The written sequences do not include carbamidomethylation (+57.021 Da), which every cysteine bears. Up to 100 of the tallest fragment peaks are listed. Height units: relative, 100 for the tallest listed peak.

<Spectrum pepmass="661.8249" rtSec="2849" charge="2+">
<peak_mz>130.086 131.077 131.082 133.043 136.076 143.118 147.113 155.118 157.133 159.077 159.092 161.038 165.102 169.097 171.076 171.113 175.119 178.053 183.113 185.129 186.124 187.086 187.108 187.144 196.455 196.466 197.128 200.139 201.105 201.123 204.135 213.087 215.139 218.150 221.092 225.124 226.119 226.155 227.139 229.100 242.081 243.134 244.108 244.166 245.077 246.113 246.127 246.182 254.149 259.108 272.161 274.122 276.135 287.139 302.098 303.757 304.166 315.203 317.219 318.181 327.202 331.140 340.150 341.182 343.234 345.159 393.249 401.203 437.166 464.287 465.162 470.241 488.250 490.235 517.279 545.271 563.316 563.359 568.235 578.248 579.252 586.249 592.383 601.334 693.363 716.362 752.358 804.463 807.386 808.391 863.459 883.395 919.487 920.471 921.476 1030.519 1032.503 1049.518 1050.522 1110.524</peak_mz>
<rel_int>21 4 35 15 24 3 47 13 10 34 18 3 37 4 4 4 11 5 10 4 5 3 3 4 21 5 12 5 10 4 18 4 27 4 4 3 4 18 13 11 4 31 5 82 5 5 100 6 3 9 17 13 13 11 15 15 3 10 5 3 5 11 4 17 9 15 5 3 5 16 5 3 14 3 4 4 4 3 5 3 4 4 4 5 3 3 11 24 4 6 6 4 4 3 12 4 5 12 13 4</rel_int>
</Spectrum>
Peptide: CLADGAGDVAFVK
Est. probability: 99%
Bond coverage: 8 of 12; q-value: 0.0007
Fragment annotation: y_1 (147.113), y_2 (246.182), y_3 (393.249), y_4 (464.287), y_5 (563.359), y_9 (863.459), y_11 (1049.518), b_2 (274.122), b_3 (345.159), y_1-NH3 (130.086), y_11-NH3 (1032.503), a_1 (133.043), a_2 (246.127), VAF internal (318.181), y_11 M+1 (1050.522)

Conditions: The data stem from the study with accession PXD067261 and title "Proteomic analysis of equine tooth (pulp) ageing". This sample is of Equus caballus origin. Sample conditions: material: dental pulp of cheek tooth; extract: guanidine hydrochloride extract. Cleavage enzyme: trypsin. MS used: Q Exactive HF.